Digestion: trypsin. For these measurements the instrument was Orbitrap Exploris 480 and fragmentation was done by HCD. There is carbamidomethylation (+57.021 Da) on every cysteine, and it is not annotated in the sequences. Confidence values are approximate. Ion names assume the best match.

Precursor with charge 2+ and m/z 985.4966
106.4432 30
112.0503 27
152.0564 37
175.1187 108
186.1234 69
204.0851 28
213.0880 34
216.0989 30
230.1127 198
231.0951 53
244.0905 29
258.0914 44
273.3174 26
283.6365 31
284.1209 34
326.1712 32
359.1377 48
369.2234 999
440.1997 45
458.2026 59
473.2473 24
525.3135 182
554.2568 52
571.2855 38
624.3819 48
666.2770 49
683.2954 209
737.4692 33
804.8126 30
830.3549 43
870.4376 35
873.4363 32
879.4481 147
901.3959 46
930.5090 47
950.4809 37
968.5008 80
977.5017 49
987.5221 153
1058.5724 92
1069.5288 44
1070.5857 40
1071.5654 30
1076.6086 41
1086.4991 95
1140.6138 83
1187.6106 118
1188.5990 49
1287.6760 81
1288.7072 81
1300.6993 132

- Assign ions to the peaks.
  175.1187 = y1 | 369.2234 = y3 | 525.3135 = y5 | 624.3819 = y6 | 737.4692 = y7 | 1140.6138 = y11 | 1287.6760 = y12 | 873.4363 = y16²⁺ | 326.1712 = b3 | 554.2568 = b5 | 683.2954 = b6 | 830.3549 = b7 | 901.3959 = b8 | 1086.4991 = b10 | 666.2770 = b6-NH3 | 216.0989 = TN internal | 244.0905 = NE internal

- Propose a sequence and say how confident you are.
  [-17.0265]-QITNNEFANAM[+15.9949]LVGVPPR
Confidence: very strong, 99%

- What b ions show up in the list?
  b3, b5, b6, b7, b8 and b10.

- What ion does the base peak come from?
  The signal at m/z 369.2234 corresponds to y3, namely the last 3 residues (PPR), charge 1+.

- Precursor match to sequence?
  Compared with the calculated m/z (985.4936), the error amounts to +3.0 ppm.